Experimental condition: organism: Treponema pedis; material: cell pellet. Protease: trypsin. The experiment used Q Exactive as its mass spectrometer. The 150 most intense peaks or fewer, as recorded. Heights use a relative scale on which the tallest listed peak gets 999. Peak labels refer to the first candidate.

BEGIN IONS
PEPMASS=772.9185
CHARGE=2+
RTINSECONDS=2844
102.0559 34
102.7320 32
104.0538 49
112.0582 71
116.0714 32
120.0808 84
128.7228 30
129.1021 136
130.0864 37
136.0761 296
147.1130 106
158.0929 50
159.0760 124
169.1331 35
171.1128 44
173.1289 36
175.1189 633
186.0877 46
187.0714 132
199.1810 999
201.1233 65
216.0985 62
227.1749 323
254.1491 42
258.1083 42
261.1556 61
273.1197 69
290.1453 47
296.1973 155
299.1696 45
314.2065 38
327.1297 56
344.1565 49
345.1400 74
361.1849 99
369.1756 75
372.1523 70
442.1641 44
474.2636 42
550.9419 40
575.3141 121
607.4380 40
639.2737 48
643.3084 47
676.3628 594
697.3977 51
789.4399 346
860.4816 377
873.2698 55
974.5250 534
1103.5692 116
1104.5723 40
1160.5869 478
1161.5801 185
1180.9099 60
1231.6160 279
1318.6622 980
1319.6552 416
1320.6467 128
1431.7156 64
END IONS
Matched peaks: {"175.1189": "y1", "290.1453": "y2", "361.1849": "y3", "474.2636": "y4", "575.3141": "y5", "676.3628": "y6", "789.4399": "y7", "860.4816": "y8", "974.5250": "y9", "1103.5692": "y10", "1160.5869": "y11", "1231.6160": "y12", "1318.6622": "y13", "227.1749": "b2", "314.2065": "b3", "158.0929": "y1-NH3", "273.1197": "y2-NH3", "344.1565": "y3-NH3", "296.1973": "b3-H2O", "199.1810": "a2", "159.0760": "int SA", "173.1289": "int IS-CO", "186.0877": "int NA", "187.0714": "int GE", "201.1233": "int IS", "216.0985": "int SAG", "258.1083": "int AGE", "299.1696": "int NAI", "345.1400": "int SAGE", "372.1523": "int AGEN", "102.0559": "imm E", "1104.5723": "y10 iso1", "1161.5801": "y11 iso1", "1319.6552": "y13 iso1"}
First choice: IISAGENAITTLADR [0.99]
PTMs: none
Formula: C65H113N19O24
Calculated monoisotopic mass: 1543.8206 Da
From protein: FecR protein domain-containing protein (TPE_2136, S5ZW88)
Location: 182-196
Measured neutral mass: 1543.822 Da
Order not shown by the fragments: none